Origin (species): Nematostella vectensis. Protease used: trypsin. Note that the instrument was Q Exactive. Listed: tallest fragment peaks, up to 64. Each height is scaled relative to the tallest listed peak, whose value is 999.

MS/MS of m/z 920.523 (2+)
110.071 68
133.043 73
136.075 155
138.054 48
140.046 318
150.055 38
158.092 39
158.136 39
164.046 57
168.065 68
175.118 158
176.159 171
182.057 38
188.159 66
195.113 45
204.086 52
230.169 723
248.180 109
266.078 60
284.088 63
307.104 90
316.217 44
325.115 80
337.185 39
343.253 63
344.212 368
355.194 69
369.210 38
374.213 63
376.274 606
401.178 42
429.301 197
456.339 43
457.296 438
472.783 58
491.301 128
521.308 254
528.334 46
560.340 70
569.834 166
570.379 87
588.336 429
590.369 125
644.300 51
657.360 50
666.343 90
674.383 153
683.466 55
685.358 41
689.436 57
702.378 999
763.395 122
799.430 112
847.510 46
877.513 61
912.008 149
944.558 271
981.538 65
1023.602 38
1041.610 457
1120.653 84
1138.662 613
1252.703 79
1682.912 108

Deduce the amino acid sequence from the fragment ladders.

The precursor's neutral mass is 1839.031 Da, given m/z 920.523 and charge 2+.

y ladder, read from the C-terminal end, beginning with water plus a proton (19.018):
y1 376.274: +357.256 = K(+229.16)
y2 491.301: +115.027 = D
y3 590.369: +99.068 = V
y4 689.436: +99.067 = V
y6 847.510: +158.074 = a gap that may be A + S, or G + T (this step gives no order)
y7 944.558: +97.048 = P
y8 1041.610: +97.052 = P
y9 1138.662: +97.052 = P
y10 1252.703: +114.041 = N
Beyond the last y ion, up to the whole peptide (MH+): 587.34 = residues left unassigned

The b series goes from the N-terminus, and its starting value is a proton (1.007):
b1 344.212: +343.205 = N with the terminal +229.16
b2 457.296: +113.084 = L/I
b3 588.336: +131.040 = M
b4 702.378: +114.042 = N
b5 799.430: +97.052 = P

Together the steps give (tmt)-NLMNPPP{158.074}VVDK(tmt), with each open stretch written as its mass. Any L could be I.

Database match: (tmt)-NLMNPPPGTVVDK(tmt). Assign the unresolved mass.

GT weighs 158.069, for the gap of 158.074.
Peptide mass: 1839.033 Da (calculated).

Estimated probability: 99%
Ion assignments: 195.113 internal PP | 230.169 tag ion | 316.217 a1 | 344.212 b1 | 355.194 internal PGTV | 376.274 y1 | 429.301 a2 | 457.296 b2 | 472.783 y7 2+ | 491.301 y2 | 521.308 y8 2+ | 560.340 a3 | 569.834 y9 2+ | 588.336 b3 | 590.369 y3 | 674.383 a4 | 685.358 b4-NH3 | 689.436 y4 | 702.378 b4 | 799.430 b5 | 847.510 y6 | 912.008 precursor-NH3 2+ | 944.558 y7 | 1023.602 y8-H2O | 1041.610 y8 | 1120.653 y9-H2O | 1138.662 y9 | 1252.703 y10